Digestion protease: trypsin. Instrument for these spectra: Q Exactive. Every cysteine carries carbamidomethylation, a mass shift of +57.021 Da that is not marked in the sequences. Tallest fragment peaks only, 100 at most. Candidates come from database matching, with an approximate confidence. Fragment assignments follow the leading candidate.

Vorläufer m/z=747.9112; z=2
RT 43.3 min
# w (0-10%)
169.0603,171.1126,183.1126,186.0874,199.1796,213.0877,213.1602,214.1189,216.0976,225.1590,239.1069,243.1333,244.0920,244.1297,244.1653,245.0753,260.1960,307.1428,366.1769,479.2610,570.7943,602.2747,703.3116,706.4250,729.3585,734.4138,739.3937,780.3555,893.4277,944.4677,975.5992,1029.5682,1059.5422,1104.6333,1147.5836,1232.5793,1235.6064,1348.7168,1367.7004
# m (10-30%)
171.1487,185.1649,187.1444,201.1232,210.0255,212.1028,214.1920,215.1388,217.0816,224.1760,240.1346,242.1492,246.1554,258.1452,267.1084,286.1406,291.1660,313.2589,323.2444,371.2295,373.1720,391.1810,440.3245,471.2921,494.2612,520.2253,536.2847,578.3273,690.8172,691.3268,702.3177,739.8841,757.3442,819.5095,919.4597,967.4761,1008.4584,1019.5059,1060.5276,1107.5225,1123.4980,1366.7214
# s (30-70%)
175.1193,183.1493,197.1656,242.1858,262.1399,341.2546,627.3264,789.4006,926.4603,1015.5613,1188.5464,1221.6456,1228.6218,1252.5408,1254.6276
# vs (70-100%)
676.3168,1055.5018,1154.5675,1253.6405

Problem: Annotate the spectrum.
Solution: 262.14 y2, 391.18 y3, 520.23 y4, 676.32 y6, 789.40 y7, 926.46 y8, 1055.50 y9, 1154.57 y10, 1253.64 y11, 627.33 y11(2+), 1366.72 y12, 242.19 b2, 341.25 b3, 440.32 b4, 706.43 b6, 819.51 b7, 975.60 b9, 1104.63 b10, 1348.72 b12, 244.13 y2-H2O, 373.17 y3-H2O, 602.27 y5-NH3, 224.18 b2-H2O, 225.16 b2-NH3, 323.24 b3-H2O, 214.19 a2, 313.26 a3, 739.39 p-NH3(2+), 171.11 int. LG, 185.16 int. IV-CO, 213.16 int. IV, 217.08 int. ED-CO, 245.08 int. ED, 267.11 int. EH, 286.14 int. GVE, 366.18 int. VEH, 479.26 int. VEHL

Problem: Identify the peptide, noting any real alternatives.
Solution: KIVVEHLGVEEDK
Certainty: secure, 99%
Also possible: none in contention

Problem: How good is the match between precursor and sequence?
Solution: -0.7 ppm, based on a calculated m/z of 747.9118.

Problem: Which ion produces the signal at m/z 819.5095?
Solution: mz=819.5095; ion=b7; description=the first 7 residues (KIVVEHL), charge 1+

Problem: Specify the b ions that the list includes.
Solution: b2, b3, b4, b6, b7, b9, b10 and b12.

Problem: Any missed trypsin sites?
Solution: missed=1; after K1.